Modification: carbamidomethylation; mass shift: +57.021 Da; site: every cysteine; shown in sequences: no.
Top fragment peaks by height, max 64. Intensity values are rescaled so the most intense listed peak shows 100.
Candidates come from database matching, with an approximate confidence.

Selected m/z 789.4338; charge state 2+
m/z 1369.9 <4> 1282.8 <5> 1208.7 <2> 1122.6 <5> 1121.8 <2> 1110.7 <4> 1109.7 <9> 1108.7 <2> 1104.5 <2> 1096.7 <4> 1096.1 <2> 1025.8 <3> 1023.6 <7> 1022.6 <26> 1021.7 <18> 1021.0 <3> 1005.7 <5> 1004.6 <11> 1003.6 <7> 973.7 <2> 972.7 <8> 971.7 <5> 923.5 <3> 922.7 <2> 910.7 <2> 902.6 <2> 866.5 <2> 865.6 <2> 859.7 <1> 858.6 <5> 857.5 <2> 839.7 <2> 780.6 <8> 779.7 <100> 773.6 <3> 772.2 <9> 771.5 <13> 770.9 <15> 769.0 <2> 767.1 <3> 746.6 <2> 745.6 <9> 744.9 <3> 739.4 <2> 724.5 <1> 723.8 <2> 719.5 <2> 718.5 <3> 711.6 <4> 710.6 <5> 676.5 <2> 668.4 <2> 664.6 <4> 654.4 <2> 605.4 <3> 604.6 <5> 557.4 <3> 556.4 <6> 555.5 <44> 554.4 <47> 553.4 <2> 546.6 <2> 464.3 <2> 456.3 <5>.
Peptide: AHSSVADAYLTPVIK[Label:13C(6)]
Reliability: 65%
Precursor neutral mass: 1576.853 Da
Identified fragments: y8 (910.7), y10 +AD (1096.7), y12 +SV (1282.8), y13 +S (1369.9), b7 (668.4), b8 +A (739.4)

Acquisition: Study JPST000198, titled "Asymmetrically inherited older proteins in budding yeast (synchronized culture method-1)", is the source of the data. Source organism: Saccharomyces cerevisiae. The study looks for older proteins that are asymmetrically kept by budding yeast mother cells during division. Cells were synchronized in G1 with alpha-factor mating pheromone, then grown through one cycle while newly made proteins were labelled with a stable isotope amino acid. Mother and daughter cells were then separated and analysed in three datasets, each split into fractions. The sample: material: mother cells; treatment: alpha-factor synchronization; time: one cell cycle after G1 release; fraction: fraction 15. Digested with trypsin. Acquisition instrument: LTQ Orbitrap. Fragments were measured at unit resolution, so match them within 0.5 m/z.